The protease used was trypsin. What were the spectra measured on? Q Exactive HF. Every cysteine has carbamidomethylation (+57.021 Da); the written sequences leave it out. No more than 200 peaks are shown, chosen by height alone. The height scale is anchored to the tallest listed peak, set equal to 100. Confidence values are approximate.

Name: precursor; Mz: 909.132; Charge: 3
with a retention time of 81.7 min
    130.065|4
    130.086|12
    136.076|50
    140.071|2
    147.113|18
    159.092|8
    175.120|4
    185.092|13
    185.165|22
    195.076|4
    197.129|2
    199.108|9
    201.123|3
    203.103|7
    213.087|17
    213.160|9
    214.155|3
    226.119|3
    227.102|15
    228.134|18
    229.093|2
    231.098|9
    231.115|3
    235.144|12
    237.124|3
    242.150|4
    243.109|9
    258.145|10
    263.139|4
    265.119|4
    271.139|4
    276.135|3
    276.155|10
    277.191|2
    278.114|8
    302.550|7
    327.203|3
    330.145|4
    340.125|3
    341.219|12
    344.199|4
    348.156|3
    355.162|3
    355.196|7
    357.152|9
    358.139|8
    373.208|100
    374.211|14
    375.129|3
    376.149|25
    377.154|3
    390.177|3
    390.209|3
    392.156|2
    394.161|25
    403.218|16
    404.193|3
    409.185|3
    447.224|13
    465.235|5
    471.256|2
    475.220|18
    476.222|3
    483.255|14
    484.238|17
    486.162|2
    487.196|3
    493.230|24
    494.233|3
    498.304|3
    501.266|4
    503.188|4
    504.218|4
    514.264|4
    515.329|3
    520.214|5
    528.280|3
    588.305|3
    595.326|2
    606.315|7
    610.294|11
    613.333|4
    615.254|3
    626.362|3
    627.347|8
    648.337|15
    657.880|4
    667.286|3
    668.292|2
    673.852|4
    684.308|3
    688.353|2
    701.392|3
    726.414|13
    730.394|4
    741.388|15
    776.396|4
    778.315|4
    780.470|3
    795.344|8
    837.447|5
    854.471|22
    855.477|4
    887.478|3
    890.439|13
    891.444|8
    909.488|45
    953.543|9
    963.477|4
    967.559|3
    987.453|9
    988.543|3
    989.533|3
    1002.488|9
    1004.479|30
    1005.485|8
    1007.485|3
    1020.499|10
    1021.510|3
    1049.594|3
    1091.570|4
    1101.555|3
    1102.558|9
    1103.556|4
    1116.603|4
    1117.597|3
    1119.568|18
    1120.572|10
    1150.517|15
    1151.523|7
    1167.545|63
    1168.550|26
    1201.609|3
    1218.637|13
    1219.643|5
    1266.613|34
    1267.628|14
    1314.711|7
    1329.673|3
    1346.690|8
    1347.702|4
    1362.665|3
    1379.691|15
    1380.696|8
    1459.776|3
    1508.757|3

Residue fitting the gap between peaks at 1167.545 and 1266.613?
It works out to 99.068, which fits valine (V) (residue mass 99.068).

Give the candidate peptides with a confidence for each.
#1 ETYVIDKNGVVQLVYNNQFQPEK	99%

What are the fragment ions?
147.113 y1; 276.155 y2; 373.208 y3; 501.266 y4; 648.337 y5; 776.396 y6; 890.439 y7; 1004.479 y8; 1167.545 y9; 1266.613 y10; 1379.691 y11; 231.098 b2; 394.161 b3; 493.230 b4; 606.315 b5; 963.477 b8; 1020.499 b9; 1119.568 b10; 1218.637 b11; 1346.690 b12; 673.852 b12^2; 1459.776 b13; 730.394 b13^2; 130.086 y1-NH3; 258.145 y2-H2O; 355.196 y3-H2O; 483.255 y4-H2O; 484.238 y4-NH3; 987.453 y8-NH3; 1150.517 y9-NH3; 1362.665 y11-NH3; 213.087 b2-H2O; 376.149 b3-H2O; 475.220 b4-H2O; 588.305 b5-H2O; 1002.488 b9-H2O; 1101.555 b10-H2O; 1201.609 b11-NH3; 1329.673 b12-NH3; 203.103 a2; 465.235 a4; 1091.570 a10; 185.165 internal VI-CO; 199.108 internal PE-CO; 213.160 internal VI; 214.155 internal QL-CO; 226.119 internal QP; 227.102 internal PE; 228.134 internal VQ; 229.093 internal NN; 235.144 internal YV-CO; 237.124 internal TY-CO; 242.150 internal QL; 243.109 internal NQ; 263.139 internal YV; 265.119 internal TY; 271.139 internal NGV; 276.135 internal QF; 278.114 internal YN; 327.203 internal VVQ; 341.219 internal VQL; 355.162 internal QPE; 357.152 internal NNQ; 390.177 internal NQF; 392.156 internal YNN; 404.193 internal QFQ; 471.256 internal IDKN; 504.218 internal NNQF; 520.214 internal YNNQ; 136.076 immonium Y; 374.211 y3+i; 377.154 b3-H2O+i; 476.222 b4-H2O+i; 494.233 b4+i; 891.444 y7+i; 1005.485 y8+i; 1021.510 b9+i; 1120.572 b10+i; 1151.523 y9-NH3+i; 1168.550 y9+i; 1219.643 b11+i; 1347.702 b12+i; 1380.696 y11+i

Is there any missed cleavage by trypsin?
Yes, 1: after K7.

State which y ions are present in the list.
y1, y2, y3, y4, y5, y6, y7, y8, y9, y10 and y11.

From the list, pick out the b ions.
b2, b3, b4, b5, b8, b9, b10, b11, b12 and b13.